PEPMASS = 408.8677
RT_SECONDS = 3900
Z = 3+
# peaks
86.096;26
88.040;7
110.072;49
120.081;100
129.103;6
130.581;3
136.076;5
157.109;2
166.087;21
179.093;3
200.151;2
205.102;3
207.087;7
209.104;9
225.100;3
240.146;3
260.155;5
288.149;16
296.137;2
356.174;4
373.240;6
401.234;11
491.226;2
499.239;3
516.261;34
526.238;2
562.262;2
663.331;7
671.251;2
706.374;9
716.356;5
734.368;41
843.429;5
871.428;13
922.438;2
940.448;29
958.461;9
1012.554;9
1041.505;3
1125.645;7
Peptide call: RMIDFAHSTF
Confidence: high, 99%
Mods: none | Chemical formula: C55H81N15O15S | Mass error: +4.5 ppm | Protein: Inositol hexakisphosphate kinase 1 (IP6K1, Q92551) | Neutral mass: 1223.581 Da
Assigned peaks:
imm L/I 86.096
imm D 88.040
imm H 110.072
imm F 120.081
y(1) 166.087
int HS-18 207.087
int AH 209.104
int HS 225.100
a(2) 260.155
b(2) 288.149
int AHS 296.137
int FAH 356.174
a(3) 373.240
b(3) 401.234
y(4) 491.226
b(4)-17 499.239
b(4) 516.261
y(5) 562.262
b(5) 663.331
a(6) 706.374
b(6)-18 716.356
b(6) 734.368
a(7) 843.429
b(7) 871.428
b(8)-18 940.448
b(8) 958.461
b(9)-18 1041.505

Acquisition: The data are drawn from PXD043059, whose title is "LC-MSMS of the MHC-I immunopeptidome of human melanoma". The sample comes from Homo sapiens. Tissue or cell lysis in CHAPS buffer, MHC I immunoprecipitation with W6/32 antibody beads, acid elution, C18 stage-tip peptide isolation; nanoLC-MS/MS on Orbitrap (Q Exactive HF / HF-X), positive mode, data-dependent acquisition. There was no protease digestion in this experiment.